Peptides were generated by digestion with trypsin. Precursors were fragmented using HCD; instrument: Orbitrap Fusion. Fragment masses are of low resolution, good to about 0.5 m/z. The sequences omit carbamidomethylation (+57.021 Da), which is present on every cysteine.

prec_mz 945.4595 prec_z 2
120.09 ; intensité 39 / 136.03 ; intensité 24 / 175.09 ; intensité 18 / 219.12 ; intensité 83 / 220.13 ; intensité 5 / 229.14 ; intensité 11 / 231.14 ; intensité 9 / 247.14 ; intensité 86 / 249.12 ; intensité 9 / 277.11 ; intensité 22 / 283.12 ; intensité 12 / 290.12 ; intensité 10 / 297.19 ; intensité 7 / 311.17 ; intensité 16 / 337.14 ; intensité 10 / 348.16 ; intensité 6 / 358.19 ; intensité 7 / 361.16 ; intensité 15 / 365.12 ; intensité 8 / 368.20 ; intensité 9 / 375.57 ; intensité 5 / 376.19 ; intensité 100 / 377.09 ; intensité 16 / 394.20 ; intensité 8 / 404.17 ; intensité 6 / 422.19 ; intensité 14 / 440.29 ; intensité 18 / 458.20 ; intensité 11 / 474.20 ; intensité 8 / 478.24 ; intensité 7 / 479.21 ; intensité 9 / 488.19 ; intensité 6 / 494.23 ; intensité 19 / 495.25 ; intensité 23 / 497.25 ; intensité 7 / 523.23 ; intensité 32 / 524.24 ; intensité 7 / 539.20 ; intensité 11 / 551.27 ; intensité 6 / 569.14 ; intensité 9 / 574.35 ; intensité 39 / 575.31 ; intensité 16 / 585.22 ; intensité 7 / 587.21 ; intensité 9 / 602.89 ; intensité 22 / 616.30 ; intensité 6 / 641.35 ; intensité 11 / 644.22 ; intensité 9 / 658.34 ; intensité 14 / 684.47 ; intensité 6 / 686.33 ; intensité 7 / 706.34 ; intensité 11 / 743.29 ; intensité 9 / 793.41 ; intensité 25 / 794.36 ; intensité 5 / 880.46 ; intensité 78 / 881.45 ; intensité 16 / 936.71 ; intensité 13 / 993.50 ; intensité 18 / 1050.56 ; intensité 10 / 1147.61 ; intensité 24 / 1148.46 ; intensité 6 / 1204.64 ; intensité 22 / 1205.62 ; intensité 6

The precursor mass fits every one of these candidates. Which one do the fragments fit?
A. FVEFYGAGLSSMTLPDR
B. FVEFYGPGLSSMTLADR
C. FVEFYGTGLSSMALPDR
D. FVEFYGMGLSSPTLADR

B, namely FVEFYGPGLSSMTLADR.

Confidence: firm, 99%
Annotation:
376.19: b3
247.14: b2
219.12: a2
880.46: y8
574.35: y11^2
523.23: b4
793.41: y7
136.03: Imm-Y
1147.61: y11
495.25: a4
1204.64: y12
602.89: y12^2
993.50: y9
175.09: y1
881.45: y8 13C
575.31: y5
377.09: b3 13C
361.16: y3
658.34: a5
936.71: precursor-18^2
229.14: b2-18
706.34: y6
1050.56: y10
290.12: y2
743.29: b6
474.20: y4
686.33: b5
358.19: b3-18
524.24: b4 13C
497.25: y9^2
684.47: y13^2
1148.46: y11 13C
1205.62: y12 13C
348.16: a3
794.36: y7 13C